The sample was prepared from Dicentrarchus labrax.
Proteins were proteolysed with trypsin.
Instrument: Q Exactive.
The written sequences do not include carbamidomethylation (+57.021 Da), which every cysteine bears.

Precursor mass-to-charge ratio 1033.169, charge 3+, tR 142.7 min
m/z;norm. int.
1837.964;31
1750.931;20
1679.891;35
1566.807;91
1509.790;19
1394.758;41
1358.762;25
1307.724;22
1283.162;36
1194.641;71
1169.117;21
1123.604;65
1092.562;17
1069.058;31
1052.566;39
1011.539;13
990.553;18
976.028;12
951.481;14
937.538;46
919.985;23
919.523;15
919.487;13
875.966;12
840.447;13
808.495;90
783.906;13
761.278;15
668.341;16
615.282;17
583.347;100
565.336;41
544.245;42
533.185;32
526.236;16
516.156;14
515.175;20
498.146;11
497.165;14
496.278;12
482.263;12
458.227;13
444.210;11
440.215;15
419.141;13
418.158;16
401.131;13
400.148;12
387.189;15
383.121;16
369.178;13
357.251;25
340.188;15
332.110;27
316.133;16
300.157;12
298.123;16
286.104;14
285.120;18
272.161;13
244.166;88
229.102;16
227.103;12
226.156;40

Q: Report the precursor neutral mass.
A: The value is 3096.485 Da, the product of (m/z − 1.00728) and 3.

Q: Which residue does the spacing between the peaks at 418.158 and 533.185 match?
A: The separation is 115.027, consistent with aspartate (D) at residue mass 115.027.

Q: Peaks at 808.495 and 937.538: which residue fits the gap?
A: The interval measures 129.043 and matches glutamate (E), residue mass 129.043.

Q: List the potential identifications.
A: NSTDDPMSLDALSALGDSLAADEPKPELPK (prob. 0.99)

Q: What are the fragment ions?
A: 244.166 -> y2 +PK; 357.251 -> y3 +L; 583.347 -> y5 +PE; 808.495 -> y7 +PK; 937.538 -> y8 +E; 1052.566 -> y9 +D; 1123.604 -> y10 +A; 1194.641 -> y11 +A; 1307.724 -> y12 +L; 1394.758 -> y13 +S; 1509.790 -> y14 +D; 1566.807 -> y15 +G; 783.906 -> y15++; 1679.891 -> y16 +L; 840.447 -> y16++; 1750.931 -> y17 +A; 875.966 -> y17++; 1837.964 -> y18 +S; 919.487 -> y18++; 976.028 -> y19++ +L; 1011.539 -> y20++ +A; 1069.058 -> y21++ +D; 1169.117 -> y23++ +SL; 1283.162 -> y25++ +PM; 418.158 -> b4; 533.185 -> b5 +D; 761.278 -> b7 +PM; 226.156 -> y2-H2O; 565.336 -> y5-H2O; 919.523 -> y8-H2O; 285.120 -> b3-H2O; 286.104 -> b3-NH3; 400.148 -> b4-H2O; 401.131 -> b4-NH3; 515.175 -> b5-H2O; 516.156 -> b5-NH3; 227.103 -> internal EP; 229.102 -> internal PM; 272.161 -> internal ALS; 298.123 -> internal PMS-H2O; 300.157 -> internal LDA; 316.133 -> internal PMS; 332.110 -> internal TDD; 340.188 -> internal PEL; 387.189 -> internal SLDA; 419.141 -> internal STDD; 544.245 -> internal PMSLD; 615.282 -> internal PMSLDA; 919.985 -> y18++ isotope